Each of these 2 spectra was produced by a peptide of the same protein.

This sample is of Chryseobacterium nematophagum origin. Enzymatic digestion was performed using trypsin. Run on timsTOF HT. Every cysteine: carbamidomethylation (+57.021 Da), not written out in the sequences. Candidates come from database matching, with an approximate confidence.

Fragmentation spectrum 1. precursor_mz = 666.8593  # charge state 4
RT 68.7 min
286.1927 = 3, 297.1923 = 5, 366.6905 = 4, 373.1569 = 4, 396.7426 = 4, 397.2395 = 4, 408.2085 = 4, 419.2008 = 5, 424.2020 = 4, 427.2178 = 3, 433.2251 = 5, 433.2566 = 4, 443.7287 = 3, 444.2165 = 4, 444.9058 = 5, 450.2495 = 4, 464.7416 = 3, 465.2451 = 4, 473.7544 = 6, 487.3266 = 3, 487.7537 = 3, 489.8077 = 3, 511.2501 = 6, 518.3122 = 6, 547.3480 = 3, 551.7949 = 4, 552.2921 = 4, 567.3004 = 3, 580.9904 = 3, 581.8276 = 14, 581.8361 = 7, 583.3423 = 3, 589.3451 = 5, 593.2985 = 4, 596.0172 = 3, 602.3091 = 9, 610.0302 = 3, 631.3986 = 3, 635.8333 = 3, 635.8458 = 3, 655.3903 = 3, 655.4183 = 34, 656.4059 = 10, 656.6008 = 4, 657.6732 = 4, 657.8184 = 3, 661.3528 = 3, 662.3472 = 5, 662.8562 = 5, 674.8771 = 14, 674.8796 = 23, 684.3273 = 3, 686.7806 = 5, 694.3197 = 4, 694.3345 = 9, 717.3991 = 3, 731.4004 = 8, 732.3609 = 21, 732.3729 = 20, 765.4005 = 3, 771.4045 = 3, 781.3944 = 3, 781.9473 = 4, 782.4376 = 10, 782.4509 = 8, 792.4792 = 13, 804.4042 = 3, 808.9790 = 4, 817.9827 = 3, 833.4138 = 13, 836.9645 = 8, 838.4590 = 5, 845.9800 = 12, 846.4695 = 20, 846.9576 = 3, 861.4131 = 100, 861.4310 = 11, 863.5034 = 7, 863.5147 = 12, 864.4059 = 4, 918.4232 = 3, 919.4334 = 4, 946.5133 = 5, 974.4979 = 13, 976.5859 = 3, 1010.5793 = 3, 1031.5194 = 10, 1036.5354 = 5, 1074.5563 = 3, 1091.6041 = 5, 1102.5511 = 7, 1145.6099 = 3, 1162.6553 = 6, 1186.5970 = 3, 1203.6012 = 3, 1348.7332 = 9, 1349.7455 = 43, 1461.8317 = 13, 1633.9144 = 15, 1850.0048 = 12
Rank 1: FREIADEIGATLWADIAHPAGLVAK
Probability: 99%
Assigned peaks: 487.3266 is y5, 655.4183 is y7, 792.4792 is y8, 396.7426 is y8^2, 863.5147 is y9, 976.5859 is y10, 1162.6553 is y12, 581.8361 is y12^2, 1348.7332 is y13, 674.8771 is y13^2, 450.2495 is y13^3, 1461.8317 is y14, 781.9473 is y15^2, 1633.9144 is y16, 845.9800 is y17^2, 433.2251 is b3, 732.3729 is b6, 366.6905 is b6^2, 861.4131 is b7, 974.4979 is b8, 487.7537 is b8^2, 1031.5194 is b9, 1102.5511 is b10, 1203.6012 is b11, 602.3091 is b11^2, 836.9645 is y17-18^2, 1186.5970 is b11-17, 593.2985 is b11-18^2

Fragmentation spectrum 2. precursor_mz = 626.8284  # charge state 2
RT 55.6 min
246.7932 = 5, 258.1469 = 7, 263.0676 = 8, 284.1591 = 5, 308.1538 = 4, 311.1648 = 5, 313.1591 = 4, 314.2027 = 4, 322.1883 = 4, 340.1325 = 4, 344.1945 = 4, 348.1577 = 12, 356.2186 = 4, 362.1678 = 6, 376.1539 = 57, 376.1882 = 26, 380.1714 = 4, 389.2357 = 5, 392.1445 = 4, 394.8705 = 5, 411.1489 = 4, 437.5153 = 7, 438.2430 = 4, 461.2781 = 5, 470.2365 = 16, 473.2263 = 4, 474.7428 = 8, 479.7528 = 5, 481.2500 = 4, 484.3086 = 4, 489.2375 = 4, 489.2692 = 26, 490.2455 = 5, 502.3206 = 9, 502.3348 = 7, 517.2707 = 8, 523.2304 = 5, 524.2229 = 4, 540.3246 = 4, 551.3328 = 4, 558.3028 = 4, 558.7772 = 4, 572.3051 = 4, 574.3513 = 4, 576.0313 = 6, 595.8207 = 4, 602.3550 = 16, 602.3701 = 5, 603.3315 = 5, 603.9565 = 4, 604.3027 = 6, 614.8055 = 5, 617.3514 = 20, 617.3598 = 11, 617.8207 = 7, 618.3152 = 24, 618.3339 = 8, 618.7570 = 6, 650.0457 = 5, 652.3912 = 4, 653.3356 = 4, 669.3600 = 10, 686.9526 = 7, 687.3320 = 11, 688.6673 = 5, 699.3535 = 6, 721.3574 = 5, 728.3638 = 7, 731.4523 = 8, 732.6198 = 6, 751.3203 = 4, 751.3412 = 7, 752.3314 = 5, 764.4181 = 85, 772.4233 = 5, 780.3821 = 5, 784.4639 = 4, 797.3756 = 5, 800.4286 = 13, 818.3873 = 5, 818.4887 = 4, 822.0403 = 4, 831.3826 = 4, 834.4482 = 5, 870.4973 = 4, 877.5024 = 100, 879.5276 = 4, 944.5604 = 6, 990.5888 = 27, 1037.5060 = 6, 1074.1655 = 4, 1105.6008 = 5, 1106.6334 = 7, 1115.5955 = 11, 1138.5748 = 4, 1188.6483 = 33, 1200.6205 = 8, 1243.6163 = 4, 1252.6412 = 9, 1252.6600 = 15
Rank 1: M(+15.99)DIIFDLIEK
Probability: 99%
Assigned peaks: 389.2357 is y3, 502.3206 is y4, 617.3514 is y5, 764.4181 is y6, 877.5024 is y7, 990.5888 is y8, 1105.6008 is y9, 263.0676 is b2, 376.1539 is b3, 489.2375 is b4, 751.3412 is b6, 258.1469 is y2-18, 484.3086 is y4-18, 572.3051 is b5-64, 687.3320 is b6-64, 348.1577 is a3, 617.8207 is precursor-18^2, 618.3152 is precursor-17^2, 1252.6412 is precursor, 356.2186 is internal LIE, 376.1882 is internal IFD, 489.2692 is internal DIIF

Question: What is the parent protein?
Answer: Serine hydroxymethyltransferase (glyA, A0A3M7TFI4).

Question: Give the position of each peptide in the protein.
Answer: MDIIFDLIEK (1-10), FREIADEIGATLWADIAHPAGLVAK (176-200).

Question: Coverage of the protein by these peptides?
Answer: They cover 8% of the protein, 35 of its 421 residues.